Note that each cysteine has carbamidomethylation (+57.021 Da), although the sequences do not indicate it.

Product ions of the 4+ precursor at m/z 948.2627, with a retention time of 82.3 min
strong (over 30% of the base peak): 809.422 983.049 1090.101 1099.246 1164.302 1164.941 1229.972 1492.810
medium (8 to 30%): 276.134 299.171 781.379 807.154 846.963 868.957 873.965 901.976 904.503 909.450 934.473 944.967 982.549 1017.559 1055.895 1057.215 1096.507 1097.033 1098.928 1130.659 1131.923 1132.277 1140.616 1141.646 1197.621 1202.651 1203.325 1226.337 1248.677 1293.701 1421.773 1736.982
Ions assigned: 1017.559 = y9, 1130.659 = y10, 1293.701 = y11, 1421.773 = y12, 1492.810 = y13, 846.963 = y15++, 982.549 = y18++, 1090.101 = y21++, 1140.616 = y22++, 1055.895 = y31+++, 1098.928 = y32+++, 1131.923 = y33+++, 1164.302 = y34+++, 901.976 = y35++++, 299.171 = b3, 1248.677 = b26++, 868.957 = b18-H2O++, 983.049 = y18++ isotope
Suggested sequence: IANPVEGSSGRQVTITGSAASISLAQYLINARLSSEK isolated at M+1 (prob. 0.90)
Modifications: none
Formula: C162H274N48O56
Calculated mass: 3788.0068 Da
Matched intensity: 46%
Bond coverage: 14 of 36
Protein match: Poly(rC)-binding protein 1 (PCBP1, Q15365)
Position in protein: 315-351
Organism: Homo sapiens

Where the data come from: Taxonomy: Homo sapiens. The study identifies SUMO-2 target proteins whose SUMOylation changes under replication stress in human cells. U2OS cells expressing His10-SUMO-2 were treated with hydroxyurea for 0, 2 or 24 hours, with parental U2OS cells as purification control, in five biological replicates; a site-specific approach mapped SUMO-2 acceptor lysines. Peptides were produced with trypsin as the protease. The experiment used HCD for fragmentation.